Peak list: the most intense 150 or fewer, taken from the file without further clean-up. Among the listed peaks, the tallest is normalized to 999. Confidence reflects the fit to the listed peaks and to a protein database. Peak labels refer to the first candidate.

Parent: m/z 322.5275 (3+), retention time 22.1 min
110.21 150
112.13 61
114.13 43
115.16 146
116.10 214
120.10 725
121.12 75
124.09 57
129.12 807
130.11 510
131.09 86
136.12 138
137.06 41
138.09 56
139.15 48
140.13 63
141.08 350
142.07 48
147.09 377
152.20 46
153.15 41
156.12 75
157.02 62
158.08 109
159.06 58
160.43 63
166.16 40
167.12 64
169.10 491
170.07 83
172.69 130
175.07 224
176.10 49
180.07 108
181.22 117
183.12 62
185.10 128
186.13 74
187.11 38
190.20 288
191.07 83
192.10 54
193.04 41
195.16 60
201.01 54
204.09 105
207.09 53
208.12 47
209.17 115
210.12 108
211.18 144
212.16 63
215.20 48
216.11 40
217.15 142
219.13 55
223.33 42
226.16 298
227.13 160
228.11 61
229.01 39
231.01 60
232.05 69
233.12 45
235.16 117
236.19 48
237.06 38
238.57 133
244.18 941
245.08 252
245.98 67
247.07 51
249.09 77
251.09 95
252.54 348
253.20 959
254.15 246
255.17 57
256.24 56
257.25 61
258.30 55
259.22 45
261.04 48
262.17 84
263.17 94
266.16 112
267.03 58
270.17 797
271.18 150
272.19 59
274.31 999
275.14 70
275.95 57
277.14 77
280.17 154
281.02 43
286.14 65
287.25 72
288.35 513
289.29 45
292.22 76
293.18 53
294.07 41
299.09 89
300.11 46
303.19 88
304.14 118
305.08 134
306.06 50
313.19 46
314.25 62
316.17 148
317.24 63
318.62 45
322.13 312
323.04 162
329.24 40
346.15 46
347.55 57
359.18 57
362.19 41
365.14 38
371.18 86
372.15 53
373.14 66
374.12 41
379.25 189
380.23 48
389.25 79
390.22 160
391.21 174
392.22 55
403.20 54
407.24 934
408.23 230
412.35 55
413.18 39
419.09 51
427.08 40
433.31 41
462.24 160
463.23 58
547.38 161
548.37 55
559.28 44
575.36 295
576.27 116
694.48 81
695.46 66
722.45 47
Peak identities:
ion	m/z
y1	147.09
y2	244.18
y3	391.21
y4	462.24
y5	559.28
y5(2+)	280.17
b2	270.17
b3	407.24
b3(2+)	204.09
b4(2+)	252.54
b4(3+)	169.10
b5	575.36
b5(2+)	288.35
b6	722.45
y1-H2O	129.12
y2-H2O	226.16
b3-NH3	390.22
a3	379.25
imm(H)	110.21
imm(F)	120.10
y3+i	392.22
b3+i	408.23
y4+i	463.23
b5+i	576.27
Call: LRHPAFPK - almost certain, 99%
Modified residues: none; Calculated monoisotopic mass: 964.5607 Da; Precursor error: +0.0 ppm; Bond coverage: 6 of 7; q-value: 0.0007; Precursor neutral mass: 964.561 Da; Order taken from the database: L1-R2

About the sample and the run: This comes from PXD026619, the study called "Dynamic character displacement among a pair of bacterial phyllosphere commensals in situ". Species listed for the study: Rhizobium sp. Leaf68 and Sphingomonas sp. Leaf257. Digestion of the proteins employed trypsin. Spectra from Orbitrap Fusion, fragmentation method HCD. Fragment tolerance: 0.5 m/z.